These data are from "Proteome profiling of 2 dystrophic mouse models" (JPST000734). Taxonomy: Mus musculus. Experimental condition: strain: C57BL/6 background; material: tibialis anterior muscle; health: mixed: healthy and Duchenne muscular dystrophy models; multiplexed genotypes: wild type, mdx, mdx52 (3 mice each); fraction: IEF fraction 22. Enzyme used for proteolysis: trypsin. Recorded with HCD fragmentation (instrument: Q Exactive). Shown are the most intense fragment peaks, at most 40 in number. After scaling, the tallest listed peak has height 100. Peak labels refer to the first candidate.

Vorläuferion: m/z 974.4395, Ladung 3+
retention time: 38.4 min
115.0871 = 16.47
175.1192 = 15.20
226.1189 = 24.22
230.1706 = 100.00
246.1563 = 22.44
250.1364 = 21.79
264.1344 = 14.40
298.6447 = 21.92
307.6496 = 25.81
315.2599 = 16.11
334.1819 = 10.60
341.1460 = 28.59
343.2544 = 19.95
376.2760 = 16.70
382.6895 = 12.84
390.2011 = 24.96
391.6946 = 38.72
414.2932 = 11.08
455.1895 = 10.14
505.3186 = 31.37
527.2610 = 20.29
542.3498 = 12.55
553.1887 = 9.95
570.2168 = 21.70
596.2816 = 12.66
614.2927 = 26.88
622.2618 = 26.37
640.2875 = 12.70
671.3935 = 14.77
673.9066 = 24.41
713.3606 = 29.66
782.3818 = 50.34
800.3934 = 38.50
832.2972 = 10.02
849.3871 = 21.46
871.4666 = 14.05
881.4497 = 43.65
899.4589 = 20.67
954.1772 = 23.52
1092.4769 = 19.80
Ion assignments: y1 +R 175.1192; y2 +A 246.1563; y5 +SC(+57.02)E 622.2618; y7 +QV 849.3871; y10 +GAD 1092.4769; y11(2+) +V 596.2816; b1 +(+229.16)-C(+57.02) 390.2011; b2 +H 527.2610; b2(2+) 264.1344; b3 +S 614.2927; b3(2+) 307.6496; b4 +V 713.3606; b5 +S 800.3934; b6 +V 899.4589; b3-H2O(2+) 298.6447; b5-H2O 782.3818; b5-H2O(2+) 391.6946; b6-H2O 881.4497; a6 871.4666; int. PQ 226.1189; int. PQD 341.1460; int. PQDN 455.1895; int. PQDND 570.2168; whole tag 230.1706
Sequence: (+229.16)-C(+57.02)HSVSVPQDNDFDVGADQVSC(+57.02)EAR [0.99]
Modifications: a TMT 6/10/11-plex tag on the N-terminus, carbamidomethylation on C1 and carbamidomethylation on C21
Explained intensity: 72%
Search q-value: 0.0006
From protein: Alpha-protein kinase 2 (Alpk2, Q91ZB0)
Position in protein: 992-1015
Measured neutral mass: 2920.297 Da